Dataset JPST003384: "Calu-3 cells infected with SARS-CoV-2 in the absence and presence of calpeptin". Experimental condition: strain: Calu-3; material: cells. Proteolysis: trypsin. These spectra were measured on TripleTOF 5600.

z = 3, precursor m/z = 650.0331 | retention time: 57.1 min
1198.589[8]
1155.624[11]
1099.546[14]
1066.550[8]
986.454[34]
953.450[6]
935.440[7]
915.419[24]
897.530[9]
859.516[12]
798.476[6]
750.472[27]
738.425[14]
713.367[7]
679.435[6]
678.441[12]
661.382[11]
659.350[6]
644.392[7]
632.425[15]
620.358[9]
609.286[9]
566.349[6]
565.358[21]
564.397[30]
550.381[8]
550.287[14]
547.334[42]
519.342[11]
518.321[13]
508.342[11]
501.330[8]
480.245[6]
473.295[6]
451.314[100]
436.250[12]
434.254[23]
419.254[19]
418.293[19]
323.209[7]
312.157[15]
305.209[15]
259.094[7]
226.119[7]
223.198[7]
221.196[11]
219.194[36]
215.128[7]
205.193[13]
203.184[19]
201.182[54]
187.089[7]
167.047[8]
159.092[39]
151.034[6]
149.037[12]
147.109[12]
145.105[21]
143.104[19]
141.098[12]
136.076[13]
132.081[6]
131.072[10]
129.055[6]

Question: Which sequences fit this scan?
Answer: (+304.21)-MNYSDAIVWLK(+304.21)
Assignment confidence: 99%

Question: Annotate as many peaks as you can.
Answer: 136.076: immonium Y, 159.092: immonium W, 305.209: intact tag, 436.250: b1, 451.314: y1, 473.295: y5-NH3++, 550.287: b2, 564.397: y2, 566.349: y7-NH3++, 713.367: b3, 750.472: y3, 915.419: b5, 986.454: b6, 1099.546: b7, 1198.589: b8

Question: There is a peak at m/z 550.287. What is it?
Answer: m/z 550.287 corresponds to b2, i.e. the first 2 residues (MN), charge 1+.

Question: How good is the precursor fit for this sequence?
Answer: The m/z should be 650.0323 in theory, so the error is +1.3 ppm.